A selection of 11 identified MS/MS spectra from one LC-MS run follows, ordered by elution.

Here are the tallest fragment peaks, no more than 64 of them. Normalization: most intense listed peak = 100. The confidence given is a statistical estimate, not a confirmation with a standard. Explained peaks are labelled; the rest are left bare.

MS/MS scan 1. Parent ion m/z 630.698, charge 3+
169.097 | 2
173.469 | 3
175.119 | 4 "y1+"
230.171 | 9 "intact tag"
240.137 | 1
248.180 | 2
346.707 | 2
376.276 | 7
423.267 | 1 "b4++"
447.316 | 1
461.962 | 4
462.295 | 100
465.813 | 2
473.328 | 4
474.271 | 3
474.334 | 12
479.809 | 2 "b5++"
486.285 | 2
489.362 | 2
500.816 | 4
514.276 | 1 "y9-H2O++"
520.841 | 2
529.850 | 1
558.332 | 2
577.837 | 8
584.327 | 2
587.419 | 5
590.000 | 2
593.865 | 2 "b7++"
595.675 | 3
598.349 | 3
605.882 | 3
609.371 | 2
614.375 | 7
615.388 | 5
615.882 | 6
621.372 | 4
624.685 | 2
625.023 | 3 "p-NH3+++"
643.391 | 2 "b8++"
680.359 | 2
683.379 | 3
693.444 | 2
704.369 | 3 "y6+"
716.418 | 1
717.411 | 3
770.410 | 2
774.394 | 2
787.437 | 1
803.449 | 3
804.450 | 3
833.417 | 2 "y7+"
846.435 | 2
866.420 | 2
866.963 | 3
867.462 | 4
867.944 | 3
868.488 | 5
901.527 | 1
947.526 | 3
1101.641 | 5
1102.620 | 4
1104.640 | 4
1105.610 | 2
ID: (tmt)-K(tmt)GSNLVEVQQSSR
Reliability: probable, 90%
Also possible: -

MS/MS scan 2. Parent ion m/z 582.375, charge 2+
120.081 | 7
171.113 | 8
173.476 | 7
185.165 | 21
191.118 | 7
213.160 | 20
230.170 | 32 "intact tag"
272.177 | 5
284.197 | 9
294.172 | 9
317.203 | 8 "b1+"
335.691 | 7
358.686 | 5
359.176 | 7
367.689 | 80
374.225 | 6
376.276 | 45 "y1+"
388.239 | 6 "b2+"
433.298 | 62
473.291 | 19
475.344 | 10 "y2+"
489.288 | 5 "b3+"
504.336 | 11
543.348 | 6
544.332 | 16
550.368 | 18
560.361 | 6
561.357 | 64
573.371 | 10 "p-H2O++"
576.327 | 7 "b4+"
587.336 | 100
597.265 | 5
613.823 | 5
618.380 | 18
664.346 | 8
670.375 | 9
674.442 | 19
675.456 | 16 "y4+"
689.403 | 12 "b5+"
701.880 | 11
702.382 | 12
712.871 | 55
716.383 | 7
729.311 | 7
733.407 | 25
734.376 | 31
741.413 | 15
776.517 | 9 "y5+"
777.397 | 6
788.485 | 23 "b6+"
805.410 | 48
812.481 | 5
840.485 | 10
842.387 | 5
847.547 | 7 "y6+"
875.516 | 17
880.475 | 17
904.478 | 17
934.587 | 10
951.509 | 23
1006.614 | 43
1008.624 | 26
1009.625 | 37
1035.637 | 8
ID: (tmt)-SATSIVK(tmt)
Reliability: probable, 90%
Also possible: -

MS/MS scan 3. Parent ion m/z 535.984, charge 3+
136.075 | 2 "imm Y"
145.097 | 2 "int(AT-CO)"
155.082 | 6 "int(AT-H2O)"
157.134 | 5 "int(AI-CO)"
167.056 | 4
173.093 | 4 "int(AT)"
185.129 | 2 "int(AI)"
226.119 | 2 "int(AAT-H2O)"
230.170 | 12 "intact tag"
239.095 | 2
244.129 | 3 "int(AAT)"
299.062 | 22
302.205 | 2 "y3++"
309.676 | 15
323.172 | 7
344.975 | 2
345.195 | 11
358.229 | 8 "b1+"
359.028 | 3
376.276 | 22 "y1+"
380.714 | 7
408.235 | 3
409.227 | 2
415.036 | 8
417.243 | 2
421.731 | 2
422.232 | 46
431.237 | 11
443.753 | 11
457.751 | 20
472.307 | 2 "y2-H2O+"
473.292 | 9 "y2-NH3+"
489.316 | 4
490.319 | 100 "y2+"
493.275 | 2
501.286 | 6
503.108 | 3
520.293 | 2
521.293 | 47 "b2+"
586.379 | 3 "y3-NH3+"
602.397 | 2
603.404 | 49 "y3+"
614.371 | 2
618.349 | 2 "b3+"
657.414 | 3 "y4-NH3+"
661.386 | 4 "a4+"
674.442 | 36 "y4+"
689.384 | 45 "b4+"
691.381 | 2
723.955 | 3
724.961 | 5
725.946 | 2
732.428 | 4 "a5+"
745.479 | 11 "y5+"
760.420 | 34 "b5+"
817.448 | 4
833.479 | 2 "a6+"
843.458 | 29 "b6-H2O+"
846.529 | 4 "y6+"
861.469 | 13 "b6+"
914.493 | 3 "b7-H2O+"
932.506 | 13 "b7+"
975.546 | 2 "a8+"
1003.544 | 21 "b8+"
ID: (tmt)-QYPAATAAINK(tmt)
Reliability: confident, 99%
Also possible: -

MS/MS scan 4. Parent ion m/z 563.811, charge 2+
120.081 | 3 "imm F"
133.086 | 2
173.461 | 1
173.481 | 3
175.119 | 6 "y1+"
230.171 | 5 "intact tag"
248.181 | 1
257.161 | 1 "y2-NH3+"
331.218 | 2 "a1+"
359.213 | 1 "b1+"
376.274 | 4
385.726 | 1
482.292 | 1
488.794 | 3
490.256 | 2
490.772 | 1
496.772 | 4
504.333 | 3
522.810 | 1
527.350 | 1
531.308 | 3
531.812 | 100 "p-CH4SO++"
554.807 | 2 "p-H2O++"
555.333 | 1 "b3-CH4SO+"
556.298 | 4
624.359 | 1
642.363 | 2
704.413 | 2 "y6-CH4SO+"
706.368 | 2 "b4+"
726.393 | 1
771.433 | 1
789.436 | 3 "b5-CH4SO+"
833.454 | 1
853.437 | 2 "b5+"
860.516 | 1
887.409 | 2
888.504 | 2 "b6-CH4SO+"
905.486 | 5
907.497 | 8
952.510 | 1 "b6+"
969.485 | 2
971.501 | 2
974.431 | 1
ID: (tmt)-EM(ox)LSFVR
Reliability: probable, 90%
Also possible: -

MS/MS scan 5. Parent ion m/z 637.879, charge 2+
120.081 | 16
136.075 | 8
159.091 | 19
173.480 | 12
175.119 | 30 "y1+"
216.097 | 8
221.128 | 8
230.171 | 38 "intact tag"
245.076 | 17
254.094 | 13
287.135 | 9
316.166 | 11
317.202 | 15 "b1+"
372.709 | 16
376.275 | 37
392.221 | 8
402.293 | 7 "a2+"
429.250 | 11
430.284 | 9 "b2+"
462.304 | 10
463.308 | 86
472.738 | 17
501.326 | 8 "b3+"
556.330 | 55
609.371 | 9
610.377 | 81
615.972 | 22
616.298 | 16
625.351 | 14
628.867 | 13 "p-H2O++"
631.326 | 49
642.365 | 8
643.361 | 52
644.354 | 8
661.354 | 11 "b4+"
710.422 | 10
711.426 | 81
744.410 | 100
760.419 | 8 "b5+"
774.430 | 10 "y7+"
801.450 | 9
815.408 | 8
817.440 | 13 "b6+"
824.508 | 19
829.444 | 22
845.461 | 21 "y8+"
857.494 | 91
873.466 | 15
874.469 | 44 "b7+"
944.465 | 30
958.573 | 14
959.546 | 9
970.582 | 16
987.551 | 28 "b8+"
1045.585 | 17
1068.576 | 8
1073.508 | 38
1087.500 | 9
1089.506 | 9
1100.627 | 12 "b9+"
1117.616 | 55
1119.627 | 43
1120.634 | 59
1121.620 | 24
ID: (tmt)-SIAC(cam)VGGLLR
Reliability: probable, 90%
Also possible: -

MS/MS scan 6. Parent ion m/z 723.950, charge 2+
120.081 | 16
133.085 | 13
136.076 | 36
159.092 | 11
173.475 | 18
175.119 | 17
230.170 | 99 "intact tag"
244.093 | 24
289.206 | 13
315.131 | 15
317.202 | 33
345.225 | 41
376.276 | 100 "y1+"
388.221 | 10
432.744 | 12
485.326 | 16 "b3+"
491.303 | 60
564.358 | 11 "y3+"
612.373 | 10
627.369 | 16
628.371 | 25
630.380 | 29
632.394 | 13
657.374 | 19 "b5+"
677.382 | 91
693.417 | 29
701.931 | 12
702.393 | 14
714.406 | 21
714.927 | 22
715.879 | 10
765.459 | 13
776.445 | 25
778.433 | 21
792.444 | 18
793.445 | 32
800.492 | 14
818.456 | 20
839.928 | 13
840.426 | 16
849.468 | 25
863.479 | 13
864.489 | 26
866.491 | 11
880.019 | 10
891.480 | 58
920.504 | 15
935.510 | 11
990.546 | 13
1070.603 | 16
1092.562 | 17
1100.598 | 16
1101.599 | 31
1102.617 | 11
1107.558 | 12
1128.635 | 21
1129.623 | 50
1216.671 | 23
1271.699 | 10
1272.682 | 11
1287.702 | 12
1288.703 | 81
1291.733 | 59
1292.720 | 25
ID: (tmt)-AALGDLLTSK(tmt)
Reliability: probable, 90%
Also possible: -

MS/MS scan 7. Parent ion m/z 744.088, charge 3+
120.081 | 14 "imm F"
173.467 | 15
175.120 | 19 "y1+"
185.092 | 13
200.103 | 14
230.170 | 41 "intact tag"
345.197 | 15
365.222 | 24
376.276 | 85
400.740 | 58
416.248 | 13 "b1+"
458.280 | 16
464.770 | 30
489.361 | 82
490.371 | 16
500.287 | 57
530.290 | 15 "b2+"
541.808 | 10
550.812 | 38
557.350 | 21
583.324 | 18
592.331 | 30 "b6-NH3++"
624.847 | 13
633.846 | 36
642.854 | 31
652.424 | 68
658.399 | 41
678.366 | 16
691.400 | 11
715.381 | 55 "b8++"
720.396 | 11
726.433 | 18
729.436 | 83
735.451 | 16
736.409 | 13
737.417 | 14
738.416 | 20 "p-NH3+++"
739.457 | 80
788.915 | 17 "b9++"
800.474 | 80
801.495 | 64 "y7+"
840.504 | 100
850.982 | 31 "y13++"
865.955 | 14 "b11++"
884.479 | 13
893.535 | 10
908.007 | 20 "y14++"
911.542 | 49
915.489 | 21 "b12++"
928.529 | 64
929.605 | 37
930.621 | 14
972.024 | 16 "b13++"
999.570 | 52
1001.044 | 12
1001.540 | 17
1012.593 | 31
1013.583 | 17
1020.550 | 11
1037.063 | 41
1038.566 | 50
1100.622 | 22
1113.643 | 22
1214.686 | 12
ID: (tmt)-WNPSK(tmt)ENDFPGVILR
Reliability: confident, 98%
Also possible: -

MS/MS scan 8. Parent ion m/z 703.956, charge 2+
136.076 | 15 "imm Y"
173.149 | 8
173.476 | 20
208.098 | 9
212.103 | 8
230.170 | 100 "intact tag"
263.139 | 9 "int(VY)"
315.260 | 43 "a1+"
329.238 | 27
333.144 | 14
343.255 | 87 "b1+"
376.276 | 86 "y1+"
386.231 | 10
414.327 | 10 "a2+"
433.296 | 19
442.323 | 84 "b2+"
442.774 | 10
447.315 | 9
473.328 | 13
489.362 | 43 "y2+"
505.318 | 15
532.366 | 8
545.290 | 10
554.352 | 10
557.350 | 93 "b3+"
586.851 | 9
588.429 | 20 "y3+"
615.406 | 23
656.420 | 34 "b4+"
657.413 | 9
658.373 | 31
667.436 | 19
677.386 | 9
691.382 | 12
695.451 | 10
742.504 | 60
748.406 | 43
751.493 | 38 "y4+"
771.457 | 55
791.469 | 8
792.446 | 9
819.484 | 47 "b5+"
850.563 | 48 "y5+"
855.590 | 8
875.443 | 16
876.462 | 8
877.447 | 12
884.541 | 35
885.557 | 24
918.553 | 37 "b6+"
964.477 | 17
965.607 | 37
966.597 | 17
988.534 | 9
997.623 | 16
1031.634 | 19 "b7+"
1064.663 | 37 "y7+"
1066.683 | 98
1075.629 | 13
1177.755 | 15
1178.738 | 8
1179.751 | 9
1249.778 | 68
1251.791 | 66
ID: (tmt)-LVDVYVLK(tmt)
Reliability: confident, 99%
Also possible: -

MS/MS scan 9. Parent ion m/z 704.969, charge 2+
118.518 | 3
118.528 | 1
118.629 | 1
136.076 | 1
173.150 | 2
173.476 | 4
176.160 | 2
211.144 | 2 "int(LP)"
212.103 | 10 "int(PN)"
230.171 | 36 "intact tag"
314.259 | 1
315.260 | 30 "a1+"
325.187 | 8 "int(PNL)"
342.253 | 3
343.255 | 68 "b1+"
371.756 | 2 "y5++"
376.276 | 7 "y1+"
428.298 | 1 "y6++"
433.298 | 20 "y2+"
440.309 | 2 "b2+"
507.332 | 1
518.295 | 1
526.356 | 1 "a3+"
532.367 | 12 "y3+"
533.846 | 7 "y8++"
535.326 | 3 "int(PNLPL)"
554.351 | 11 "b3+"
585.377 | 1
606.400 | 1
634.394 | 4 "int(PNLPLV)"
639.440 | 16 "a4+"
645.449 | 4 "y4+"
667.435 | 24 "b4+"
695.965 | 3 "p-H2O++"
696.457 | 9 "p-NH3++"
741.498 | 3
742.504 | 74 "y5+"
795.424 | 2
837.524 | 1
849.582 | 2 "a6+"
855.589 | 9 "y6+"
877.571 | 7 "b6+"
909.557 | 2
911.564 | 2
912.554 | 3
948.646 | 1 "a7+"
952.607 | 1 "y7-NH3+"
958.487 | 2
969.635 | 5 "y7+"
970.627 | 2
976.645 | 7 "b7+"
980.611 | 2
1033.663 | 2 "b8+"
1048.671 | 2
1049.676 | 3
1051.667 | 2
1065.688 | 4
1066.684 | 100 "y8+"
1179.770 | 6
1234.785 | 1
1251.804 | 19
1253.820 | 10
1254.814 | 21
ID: (tmt)-LPNLPLVGK(tmt)
Reliability: confident, 99%
Also possible: -

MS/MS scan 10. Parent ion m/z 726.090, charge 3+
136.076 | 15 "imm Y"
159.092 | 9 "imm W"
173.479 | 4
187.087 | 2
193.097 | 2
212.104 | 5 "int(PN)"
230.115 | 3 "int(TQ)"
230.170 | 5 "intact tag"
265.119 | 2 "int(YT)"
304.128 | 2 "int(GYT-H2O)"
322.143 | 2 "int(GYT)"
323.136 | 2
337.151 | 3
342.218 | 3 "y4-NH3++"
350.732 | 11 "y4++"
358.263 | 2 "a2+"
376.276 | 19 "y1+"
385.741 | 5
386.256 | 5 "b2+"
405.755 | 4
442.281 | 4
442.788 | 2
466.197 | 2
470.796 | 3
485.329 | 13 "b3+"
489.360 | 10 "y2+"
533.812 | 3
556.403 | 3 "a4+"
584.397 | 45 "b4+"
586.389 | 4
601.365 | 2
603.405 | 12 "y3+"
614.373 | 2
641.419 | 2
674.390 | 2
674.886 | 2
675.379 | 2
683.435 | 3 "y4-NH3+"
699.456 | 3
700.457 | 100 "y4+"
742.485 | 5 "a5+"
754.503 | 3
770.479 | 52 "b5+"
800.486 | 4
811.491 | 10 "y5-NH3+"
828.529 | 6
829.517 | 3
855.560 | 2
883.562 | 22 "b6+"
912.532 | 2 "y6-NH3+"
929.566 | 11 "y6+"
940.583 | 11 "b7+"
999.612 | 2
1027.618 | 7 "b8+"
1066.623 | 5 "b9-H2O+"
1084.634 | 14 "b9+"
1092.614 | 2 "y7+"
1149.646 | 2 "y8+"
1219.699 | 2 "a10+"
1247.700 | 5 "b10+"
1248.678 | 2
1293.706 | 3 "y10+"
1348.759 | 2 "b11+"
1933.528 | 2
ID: (tmt)-GVVVWIGSGYTQPNLK(tmt)
Reliability: confident, 99%
Also possible: -

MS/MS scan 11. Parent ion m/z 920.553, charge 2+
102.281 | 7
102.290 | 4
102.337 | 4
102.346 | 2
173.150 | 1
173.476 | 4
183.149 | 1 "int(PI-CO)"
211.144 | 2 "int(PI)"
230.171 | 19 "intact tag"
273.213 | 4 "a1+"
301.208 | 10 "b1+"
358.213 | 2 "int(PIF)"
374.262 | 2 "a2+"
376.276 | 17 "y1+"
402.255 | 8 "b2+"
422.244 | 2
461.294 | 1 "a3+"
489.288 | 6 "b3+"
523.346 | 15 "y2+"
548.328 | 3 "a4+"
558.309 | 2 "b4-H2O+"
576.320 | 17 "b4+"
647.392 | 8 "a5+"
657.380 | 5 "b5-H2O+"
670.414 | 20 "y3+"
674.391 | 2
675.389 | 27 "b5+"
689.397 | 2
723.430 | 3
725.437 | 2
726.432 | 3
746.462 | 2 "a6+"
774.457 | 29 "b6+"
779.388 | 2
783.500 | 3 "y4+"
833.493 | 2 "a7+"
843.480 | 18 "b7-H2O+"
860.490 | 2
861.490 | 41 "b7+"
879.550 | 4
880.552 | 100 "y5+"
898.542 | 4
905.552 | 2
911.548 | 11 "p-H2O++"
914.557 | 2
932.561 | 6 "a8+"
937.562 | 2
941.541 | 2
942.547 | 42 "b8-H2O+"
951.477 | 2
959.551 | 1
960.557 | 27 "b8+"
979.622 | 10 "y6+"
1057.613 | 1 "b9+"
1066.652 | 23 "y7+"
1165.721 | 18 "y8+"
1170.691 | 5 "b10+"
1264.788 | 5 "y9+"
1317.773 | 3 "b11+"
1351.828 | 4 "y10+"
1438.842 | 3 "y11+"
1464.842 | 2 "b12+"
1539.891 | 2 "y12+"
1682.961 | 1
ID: (tmt)-ATSSVVSVPIFFK(tmt)
Reliability: confident, 99%
Also possible: -

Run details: Sample species: Chlamydomonas reinhardtii. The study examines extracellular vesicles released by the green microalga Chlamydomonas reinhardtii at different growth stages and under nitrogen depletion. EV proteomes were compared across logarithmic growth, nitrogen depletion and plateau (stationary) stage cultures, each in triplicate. Sample conditions: material: extracellular vesicles from culture medium. For digestion, trypsin was used. Precursors were fragmented using HCD; instrument: Orbitrap Fusion.